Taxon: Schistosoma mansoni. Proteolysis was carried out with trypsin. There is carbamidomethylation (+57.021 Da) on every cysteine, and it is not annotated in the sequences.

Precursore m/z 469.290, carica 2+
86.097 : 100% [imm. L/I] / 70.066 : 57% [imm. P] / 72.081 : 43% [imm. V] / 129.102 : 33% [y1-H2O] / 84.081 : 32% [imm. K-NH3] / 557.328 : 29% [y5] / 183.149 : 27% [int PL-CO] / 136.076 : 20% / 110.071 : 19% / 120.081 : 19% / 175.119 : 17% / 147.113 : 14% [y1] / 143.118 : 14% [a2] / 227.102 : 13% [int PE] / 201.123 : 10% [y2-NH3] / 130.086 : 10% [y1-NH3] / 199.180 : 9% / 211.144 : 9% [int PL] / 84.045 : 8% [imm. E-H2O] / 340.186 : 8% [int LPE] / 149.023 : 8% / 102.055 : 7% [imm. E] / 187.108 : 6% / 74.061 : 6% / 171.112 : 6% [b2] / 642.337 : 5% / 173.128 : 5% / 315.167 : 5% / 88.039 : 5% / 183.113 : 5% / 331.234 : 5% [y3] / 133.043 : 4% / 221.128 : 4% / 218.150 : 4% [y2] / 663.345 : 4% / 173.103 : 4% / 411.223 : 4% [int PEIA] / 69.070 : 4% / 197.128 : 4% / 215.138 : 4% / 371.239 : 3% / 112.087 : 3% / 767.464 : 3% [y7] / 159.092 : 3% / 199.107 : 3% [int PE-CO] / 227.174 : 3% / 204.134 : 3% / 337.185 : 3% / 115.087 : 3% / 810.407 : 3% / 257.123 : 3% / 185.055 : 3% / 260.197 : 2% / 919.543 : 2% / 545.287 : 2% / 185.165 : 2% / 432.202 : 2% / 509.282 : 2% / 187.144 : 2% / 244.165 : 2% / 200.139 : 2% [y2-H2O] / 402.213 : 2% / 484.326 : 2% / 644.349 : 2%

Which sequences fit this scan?
* VAPLPEIAK (prob. 99%)

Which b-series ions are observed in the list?
b2.

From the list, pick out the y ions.
y1, y2, y3, y5 and y7.

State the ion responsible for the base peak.
The ion imm. L/I gives the peak at m/z 86.097; it corresponds to the immonium ion of leucine or isoleucine.